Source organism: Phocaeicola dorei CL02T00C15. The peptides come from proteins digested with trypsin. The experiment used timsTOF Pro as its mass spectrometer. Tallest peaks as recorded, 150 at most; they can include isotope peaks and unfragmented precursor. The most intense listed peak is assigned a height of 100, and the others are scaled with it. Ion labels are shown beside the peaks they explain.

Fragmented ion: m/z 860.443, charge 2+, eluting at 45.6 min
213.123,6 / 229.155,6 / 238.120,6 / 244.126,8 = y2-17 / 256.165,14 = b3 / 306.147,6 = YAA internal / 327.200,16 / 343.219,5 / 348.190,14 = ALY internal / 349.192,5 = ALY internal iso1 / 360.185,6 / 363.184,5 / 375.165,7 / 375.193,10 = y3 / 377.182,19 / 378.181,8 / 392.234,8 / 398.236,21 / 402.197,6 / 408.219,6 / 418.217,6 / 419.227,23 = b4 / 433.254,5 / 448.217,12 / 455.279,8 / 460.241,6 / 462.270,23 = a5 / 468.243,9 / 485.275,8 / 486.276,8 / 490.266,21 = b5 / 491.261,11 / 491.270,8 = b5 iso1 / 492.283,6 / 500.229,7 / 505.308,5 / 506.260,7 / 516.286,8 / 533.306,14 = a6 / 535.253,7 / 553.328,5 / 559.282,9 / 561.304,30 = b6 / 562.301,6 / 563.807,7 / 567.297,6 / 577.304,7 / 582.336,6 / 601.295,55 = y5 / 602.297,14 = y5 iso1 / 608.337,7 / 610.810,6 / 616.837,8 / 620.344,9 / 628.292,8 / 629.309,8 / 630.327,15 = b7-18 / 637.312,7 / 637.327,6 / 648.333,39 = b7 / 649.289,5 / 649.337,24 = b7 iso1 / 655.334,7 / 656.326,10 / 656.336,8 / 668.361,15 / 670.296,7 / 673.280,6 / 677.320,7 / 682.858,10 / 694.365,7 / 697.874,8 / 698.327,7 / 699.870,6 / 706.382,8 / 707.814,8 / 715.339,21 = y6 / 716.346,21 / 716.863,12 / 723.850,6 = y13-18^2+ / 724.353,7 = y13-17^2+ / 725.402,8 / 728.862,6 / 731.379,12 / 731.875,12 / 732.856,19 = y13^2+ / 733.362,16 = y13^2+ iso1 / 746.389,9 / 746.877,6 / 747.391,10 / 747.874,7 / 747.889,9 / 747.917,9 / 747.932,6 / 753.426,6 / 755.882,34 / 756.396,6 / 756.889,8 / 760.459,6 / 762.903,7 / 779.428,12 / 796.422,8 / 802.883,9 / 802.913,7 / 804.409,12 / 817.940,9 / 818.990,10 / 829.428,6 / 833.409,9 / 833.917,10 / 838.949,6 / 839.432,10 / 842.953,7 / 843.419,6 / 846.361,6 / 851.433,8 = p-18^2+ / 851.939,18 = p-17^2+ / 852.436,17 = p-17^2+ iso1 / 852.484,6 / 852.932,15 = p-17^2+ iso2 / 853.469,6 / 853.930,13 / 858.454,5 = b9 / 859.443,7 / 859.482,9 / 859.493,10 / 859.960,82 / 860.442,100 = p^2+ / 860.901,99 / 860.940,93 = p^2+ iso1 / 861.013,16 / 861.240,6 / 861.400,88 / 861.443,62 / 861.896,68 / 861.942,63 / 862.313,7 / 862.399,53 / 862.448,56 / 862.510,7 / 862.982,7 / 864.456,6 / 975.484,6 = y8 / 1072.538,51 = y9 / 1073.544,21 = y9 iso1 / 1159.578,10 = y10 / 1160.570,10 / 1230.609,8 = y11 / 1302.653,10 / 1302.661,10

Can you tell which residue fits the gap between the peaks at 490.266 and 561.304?
They sit 71.038 apart, and that matches alanine (A) (residue mass 71.037).

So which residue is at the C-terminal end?
K, lysine.

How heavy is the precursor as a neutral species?
A neutral mass of 1718.871 Da follows from (m/z − 1.00728) × 2.

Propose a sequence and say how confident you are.
AALYAASPLFNPENNK [99%]

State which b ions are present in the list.
b3, b4, b5, b6, b7 and b9.